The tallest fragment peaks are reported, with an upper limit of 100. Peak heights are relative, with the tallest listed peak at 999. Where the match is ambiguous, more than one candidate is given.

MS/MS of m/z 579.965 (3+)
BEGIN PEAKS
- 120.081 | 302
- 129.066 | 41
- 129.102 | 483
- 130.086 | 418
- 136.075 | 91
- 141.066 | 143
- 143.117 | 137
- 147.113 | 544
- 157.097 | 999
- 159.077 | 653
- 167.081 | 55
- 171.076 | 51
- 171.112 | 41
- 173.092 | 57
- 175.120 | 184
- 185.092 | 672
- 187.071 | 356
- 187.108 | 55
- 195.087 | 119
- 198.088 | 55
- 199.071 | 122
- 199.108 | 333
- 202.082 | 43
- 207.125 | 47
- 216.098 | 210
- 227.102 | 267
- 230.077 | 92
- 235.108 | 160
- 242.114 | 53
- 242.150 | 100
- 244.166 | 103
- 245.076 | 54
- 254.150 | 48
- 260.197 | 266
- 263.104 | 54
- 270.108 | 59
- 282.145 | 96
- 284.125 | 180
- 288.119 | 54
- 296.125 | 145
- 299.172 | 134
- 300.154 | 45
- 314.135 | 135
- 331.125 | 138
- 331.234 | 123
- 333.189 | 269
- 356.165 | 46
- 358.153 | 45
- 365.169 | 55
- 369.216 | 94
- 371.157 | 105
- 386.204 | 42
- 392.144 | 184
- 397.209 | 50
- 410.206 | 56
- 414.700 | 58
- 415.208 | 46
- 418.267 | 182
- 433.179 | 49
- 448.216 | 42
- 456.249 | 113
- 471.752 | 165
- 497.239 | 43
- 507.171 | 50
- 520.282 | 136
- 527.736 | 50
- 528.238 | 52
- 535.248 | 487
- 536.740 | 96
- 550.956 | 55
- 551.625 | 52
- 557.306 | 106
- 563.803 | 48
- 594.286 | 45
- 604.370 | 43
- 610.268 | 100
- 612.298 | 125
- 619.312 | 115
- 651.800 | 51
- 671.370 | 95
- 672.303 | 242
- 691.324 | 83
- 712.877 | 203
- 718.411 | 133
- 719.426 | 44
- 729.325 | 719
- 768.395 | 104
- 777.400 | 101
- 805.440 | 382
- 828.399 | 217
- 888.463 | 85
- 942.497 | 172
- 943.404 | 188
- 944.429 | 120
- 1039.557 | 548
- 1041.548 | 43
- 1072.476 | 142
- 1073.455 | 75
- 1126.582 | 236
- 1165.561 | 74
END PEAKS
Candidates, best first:
1. SPEGLQSPHSNSVSALK (high, 99%)
Modifications: none | Molecular formula: C73H120N22O27 | Monoisotopic mass: 1736.8693 Da | Matched intensity: 47% | Bonds covered: 14 of 16 | Residues the ladder does not order: L5-Q6, S12-V13
Peak annotations:
- 147.113: y1
- 260.197: y2
- 331.234: y3
- 418.267: y4
- 604.370: y6
- 718.411: y7
- 805.440: y8
- 942.497: y9
- 471.752: y9++
- 1039.557: y10
- 520.282: y10++
- 1126.582: y11
- 563.803: y11++
- 712.877: y14++
- 777.400: y15++
- 550.956: y16+++
- 185.092: b2
- 314.135: b3
- 371.157: b4
- 612.298: b6
- 129.102: y1-H2O
- 130.086: y1-NH3
- 619.312: y12-NH3++
- 768.395: y15-H2O++
- 167.081: b2-H2O
- 296.125: b3-H2O
- 594.286: b6-H2O
- 651.800: b13-H2O++
- 157.097: a2
- 282.145: int(EGL-H2O)
- 284.125: int(PEG)
- 299.172: int(GLQ)
- 300.154: int(EGL)
- 386.204: int(GLQS)
- 397.209: int(PEGL)
Another precursor seems to contribute: DATNDFEDVGHSDSAR/3 at m/z 579.24, with y1 175.120, b2 187.071, b3 288.119, y3 333.189, y4 448.216, y5 535.248, y6 672.303, y7 729.325, y8 828.399

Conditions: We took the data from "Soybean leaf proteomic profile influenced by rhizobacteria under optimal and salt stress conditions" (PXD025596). Biological source: Glycine max. Experimental condition: material: leaf; setting: growth chamber, vermiculite; time: 28 days after planting. Proteins were proteolysed with trypsin. The experiment used Q Exactive HF as its mass spectrometer.